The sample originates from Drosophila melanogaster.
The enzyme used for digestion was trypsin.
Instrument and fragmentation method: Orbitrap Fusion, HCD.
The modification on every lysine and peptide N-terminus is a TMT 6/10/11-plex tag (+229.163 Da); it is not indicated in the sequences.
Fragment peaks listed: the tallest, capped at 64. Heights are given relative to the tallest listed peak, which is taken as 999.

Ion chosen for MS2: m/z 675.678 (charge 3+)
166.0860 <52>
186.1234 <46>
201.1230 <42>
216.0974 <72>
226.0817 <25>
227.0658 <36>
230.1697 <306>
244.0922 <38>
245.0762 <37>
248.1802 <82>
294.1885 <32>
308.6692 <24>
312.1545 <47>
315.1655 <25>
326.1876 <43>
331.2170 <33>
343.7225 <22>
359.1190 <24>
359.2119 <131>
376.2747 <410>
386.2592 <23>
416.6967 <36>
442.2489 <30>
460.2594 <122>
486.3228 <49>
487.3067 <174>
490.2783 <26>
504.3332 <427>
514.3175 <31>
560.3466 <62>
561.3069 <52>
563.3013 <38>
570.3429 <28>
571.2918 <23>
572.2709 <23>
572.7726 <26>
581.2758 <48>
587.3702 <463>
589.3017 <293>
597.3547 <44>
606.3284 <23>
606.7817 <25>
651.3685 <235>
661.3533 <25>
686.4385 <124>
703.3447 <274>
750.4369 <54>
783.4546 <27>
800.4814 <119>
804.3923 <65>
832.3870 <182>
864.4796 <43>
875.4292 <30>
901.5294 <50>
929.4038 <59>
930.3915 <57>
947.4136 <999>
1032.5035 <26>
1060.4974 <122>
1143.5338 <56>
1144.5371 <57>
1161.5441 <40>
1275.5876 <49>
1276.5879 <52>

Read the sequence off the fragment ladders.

With m/z 675.678 and charge 3+, the precursor has a neutral mass of 2024.012 Da.

Start at 19.018 (water plus a proton) and follow the y series from the C-terminus:
y1 376.2747: +357.2569 = K(+229.16)
y2 504.3332: +128.0585 = Q
y3 651.3685: +147.0353 = M(+15.99)
y4 750.4369: +99.0684 = V
y5 864.4796: +114.0427 = N
How far from the last y ion to MH+? 1160.54 = an open gap

The b series goes from the N-terminus, and its starting value is a proton (1.007):
b1 359.2119: +358.2046 = E with the terminal +229.16
b2 460.2594: +101.0475 = T
b3 589.3017: +129.0423 = E
b4 703.3447: +114.0430 = N
b5 832.3870: +129.0423 = E
b6 947.4136: +115.0266 = D
b7 1060.4974: +113.0838 = L/I
b8 1161.5441: +101.0467 = T
b9 1275.5876: +114.0435 = N

The matched sequence, ETENEDLTNVM[+15.9949]QK, has a theoretical mass of 2024.014 Da. The masses do not tell L from I, so that choice is not read from the ladders.

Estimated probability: 99%
Peak annotations:
376.2747: y1
504.3332: y2
651.3685: y3
326.1876: y3(2+)
750.4369: y4
864.4796: y5
359.2119: b1
460.2594: b2
589.3017: b3
703.3447: b4
832.3870: b5
947.4136: b6
1060.4974: b7
1161.5441: b8
1275.5876: b9
486.3228: y2-H2O
487.3067: y2-NH3
587.3702: y3-CH4SO
294.1885: y3-CH4SO(2+)
686.4385: y4-CH4SO
800.4814: y5-CH4SO
901.5294: y6-CH4SO
442.2489: b2-H2O
571.2918: b3-H2O
929.4038: b6-H2O
930.3915: b6-NH3
1143.5338: b8-H2O
331.2170: a1
561.3069: a3
804.3923: a5
1032.5035: a7
216.0974: int. TN
226.0817: int. EN-H2O
227.0658: int. ED-H2O
244.0922: int. EN
245.0762: int. ED
315.1655: int. TNV
359.1190: int. NED
230.1697: intact tag
1144.5371: b8-H2O iso1
1276.5879: b9 iso1